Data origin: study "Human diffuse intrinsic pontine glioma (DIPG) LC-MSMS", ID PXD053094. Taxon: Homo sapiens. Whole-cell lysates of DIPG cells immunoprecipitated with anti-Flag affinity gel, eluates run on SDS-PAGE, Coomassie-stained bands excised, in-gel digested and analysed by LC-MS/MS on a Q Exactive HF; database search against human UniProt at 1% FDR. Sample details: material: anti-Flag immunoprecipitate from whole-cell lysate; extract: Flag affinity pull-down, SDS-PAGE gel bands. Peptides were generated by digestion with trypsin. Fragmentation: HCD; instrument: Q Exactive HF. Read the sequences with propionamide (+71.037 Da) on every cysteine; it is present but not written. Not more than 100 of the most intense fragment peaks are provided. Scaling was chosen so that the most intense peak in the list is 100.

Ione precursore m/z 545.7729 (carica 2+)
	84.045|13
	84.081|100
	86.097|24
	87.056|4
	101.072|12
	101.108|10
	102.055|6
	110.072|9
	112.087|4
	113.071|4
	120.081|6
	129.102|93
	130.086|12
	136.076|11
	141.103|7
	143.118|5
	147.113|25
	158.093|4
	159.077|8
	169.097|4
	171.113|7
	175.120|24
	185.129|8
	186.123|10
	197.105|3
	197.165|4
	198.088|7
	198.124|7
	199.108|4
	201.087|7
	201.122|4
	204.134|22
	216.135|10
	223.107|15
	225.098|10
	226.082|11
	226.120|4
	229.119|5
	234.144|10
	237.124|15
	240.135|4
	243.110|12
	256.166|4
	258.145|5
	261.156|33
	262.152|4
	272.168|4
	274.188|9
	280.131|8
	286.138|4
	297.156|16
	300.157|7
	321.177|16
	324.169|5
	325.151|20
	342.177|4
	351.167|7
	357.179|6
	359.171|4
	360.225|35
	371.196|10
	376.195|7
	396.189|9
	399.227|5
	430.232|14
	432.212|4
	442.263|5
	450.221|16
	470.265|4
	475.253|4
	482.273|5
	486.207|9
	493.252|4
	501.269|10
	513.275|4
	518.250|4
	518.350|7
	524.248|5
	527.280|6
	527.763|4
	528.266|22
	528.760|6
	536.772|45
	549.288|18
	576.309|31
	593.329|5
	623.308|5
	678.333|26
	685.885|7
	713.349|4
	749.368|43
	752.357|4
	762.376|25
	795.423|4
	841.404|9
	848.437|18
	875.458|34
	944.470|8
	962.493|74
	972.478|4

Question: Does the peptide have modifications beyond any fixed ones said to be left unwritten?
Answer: No.

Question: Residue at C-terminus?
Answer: Lysine (K).

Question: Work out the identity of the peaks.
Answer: 147.113 y1, 234.144 y2, 321.177 y3, 450.221 y4, 549.288 y5, 678.333 y6, 749.368 y7, 848.437 y8, 243.110 b2, 342.177 b3, 129.102 y1-H2O, 130.086 y1-NH3, 216.135 y2-H2O, 432.212 y4-H2O, 944.470 y9-H2O, 225.098 b2-H2O, 226.082 b2-NH3, 324.169 b3-H2O, 325.151 b3-NH3, 396.189 b4-NH3, 524.248 b5-H2O, 752.357 b7-H2O, 101.072 a1, 536.772 parent-H2O++, 300.157 internal VAE, 399.227 internal VAEV, 84.045 E-H2O immonium, 84.081 K-NH3 immonium, 87.056 N immonium, 101.108 K immonium, 102.055 E immonium

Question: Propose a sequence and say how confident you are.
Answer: QNVAEVESSK, 0.99